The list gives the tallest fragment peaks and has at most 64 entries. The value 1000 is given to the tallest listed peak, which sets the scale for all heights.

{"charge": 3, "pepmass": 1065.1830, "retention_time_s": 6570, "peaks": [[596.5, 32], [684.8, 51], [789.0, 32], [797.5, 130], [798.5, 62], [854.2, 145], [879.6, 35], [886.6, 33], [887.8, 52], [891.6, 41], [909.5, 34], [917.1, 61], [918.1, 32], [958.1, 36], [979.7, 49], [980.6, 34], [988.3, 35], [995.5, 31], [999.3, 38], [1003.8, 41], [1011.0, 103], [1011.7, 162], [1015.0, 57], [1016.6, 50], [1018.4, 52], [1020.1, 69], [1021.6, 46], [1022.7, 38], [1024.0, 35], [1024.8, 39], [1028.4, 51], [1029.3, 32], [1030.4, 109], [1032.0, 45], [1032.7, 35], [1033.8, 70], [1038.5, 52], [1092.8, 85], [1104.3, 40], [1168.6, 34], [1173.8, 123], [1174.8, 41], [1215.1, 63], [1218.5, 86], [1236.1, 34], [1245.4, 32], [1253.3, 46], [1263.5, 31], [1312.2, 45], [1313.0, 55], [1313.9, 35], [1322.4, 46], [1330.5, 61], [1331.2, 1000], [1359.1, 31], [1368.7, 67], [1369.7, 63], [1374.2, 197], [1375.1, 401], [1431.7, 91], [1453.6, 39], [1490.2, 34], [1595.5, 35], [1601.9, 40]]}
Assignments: 797.5 y15^2+, 854.2 y16^2+, 995.5 y10, 1011.0 y18^2+, 1092.8 y19^2+, 1173.8 b10 or y20^2+, 1368.7 y13, 1369.7 y13 M+1, 1374.2 y24^2+
Possible peptides:
1. FGELSPESYYWQLPQPYLGDKVGSYGGR - 90%
Precursor error: +2.5 ppm
Cleavages seen: 7 of 27
Observed mass: 3192.527 Da

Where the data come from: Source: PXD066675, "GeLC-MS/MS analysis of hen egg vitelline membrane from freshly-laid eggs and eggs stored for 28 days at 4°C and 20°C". Origin (species): Gallus gallus. Digestion of the proteins employed trypsin. Source instrument: LTQ Orbitrap Velos. Fragment masses are of low resolution, good to about 0.5 m/z.